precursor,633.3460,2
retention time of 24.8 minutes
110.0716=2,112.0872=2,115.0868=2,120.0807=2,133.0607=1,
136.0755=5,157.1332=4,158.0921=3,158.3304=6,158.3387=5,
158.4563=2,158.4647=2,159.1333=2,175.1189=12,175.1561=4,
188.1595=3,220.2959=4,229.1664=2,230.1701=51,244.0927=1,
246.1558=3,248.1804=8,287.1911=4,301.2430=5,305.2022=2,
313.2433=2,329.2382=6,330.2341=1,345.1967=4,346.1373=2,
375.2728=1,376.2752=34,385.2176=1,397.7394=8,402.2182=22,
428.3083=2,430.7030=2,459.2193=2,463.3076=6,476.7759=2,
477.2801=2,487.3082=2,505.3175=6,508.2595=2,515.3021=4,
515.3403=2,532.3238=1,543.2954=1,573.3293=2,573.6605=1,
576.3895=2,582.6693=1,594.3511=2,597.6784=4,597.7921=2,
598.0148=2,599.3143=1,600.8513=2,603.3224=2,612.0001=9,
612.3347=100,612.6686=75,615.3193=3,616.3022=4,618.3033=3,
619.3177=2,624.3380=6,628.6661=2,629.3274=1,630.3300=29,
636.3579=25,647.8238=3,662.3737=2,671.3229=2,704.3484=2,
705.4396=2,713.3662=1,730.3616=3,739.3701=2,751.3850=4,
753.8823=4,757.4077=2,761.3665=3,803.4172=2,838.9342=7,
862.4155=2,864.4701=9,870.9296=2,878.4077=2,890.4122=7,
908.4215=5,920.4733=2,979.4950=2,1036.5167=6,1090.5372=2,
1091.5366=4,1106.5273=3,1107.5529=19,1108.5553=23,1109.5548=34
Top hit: (+229.16)-GDLDMEK(+229.16) (99%)
Molecular formula: C48[13C]8H94N10[15N]2O18S | Precursor mass error: +2.8 ppm | Share of listed intensity explained: 30% | Bond coverage: 6 of 6
Peak annotations: 230.17 [tag ion], 287.19 [b1], 376.28 [y1], 402.22 [b2], 487.31 [a3], 505.32 [y2], 515.30 [b3], 624.34 [prec-18^2], 630.33 [b4], 636.36 [y3], 751.39 [y4], 761.37 [b5], 862.42 [a6], 864.47 [y5], 890.41 [b6], 979.50 [y6]

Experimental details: Sample from Oceanidesulfovibrio marinus. The sample: run type: fraction series; strain: CS1; material: cells. Protein cleavage by trypsin. Note that the data were acquired on Q Exactive Plus with HCD fragmentation.